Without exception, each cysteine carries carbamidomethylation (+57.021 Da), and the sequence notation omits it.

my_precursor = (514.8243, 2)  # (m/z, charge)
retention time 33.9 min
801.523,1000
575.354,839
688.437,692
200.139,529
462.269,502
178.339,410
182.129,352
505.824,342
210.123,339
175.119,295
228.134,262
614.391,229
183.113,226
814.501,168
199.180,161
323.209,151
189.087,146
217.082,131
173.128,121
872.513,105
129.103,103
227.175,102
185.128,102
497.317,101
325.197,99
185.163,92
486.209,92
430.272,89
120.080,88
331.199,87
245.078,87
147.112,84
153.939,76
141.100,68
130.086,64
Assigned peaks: 801.523 (y7) | 575.354 (y5) | 688.437 (y6) | 200.139 (a2) | 462.269 (y4) | 505.824 (parent-H2O(2+)) | 210.123 (b2-H2O) | 175.119 (y1) | 228.134 (b2) | 199.180 (internal II-CO) | 323.209 (b3-H2O) | 189.087 (internal ST) | 227.175 (internal II)
Peptide matches:
- QVIIISTVR: 99%
Mods: none | Mass error: -4.8 ppm | Explained intensity: 64%

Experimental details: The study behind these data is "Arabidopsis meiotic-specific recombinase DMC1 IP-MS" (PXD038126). The sample originates from Arabidopsis thaliana. Experimental condition: treatment: anti-FLAG immunoprecipitation. Digestion: trypsin. Measured on Orbitrap Fusion Lumos (HCD).